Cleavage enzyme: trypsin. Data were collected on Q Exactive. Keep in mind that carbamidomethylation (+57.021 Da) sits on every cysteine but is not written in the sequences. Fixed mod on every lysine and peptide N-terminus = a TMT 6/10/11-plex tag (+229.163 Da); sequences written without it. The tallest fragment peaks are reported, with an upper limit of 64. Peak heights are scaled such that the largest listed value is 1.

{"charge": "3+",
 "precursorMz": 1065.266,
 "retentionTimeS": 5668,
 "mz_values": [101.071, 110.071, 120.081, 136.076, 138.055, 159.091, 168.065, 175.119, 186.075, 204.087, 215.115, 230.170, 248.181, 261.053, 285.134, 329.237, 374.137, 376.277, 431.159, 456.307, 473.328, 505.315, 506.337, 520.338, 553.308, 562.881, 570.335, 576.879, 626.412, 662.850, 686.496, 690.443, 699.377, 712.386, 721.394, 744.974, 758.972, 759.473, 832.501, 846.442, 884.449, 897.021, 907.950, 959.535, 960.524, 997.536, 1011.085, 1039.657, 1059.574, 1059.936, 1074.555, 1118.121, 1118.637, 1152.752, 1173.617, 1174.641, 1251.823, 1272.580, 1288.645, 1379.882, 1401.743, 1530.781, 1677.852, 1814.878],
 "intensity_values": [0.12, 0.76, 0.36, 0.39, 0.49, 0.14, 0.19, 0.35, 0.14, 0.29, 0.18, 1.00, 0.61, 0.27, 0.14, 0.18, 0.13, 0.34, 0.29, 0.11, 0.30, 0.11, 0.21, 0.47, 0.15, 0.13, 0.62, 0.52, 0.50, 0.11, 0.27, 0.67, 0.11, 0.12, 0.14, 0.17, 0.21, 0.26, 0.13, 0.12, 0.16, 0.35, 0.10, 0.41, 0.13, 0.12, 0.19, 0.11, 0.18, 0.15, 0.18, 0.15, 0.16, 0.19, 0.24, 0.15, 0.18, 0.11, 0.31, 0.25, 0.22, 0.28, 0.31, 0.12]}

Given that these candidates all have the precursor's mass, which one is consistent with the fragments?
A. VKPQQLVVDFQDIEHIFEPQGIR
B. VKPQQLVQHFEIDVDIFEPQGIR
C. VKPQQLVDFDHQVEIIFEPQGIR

Answer: B

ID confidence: 0.99
Annotation:
175.119 y1
570.335 y5
699.377 y6
846.442 y7
959.535 y8
1074.555 y9
1173.617 y10
1288.645 y11
1401.743 y12
1530.781 y13
1677.852 y14
1814.878 y15
907.950 y15^2+
329.237 b1
686.496 b2
456.307 b4^2+
1039.657 b5
520.338 b5^2+
1152.752 b6
576.879 b6^2+
1251.823 b7
626.412 b7^2+
1379.882 b8
690.443 b8^2+
758.972 b9^2+
832.501 b10^2+
897.021 b11^2+
1011.085 b13^2+
1118.121 b15^2+
553.308 y5-NH3
1059.574 p-NH3^3+
285.134 int(HF)
101.071 imm. Q
110.071 imm. H
120.081 imm. F
230.170 intact tag
759.473 b9^2+ isotope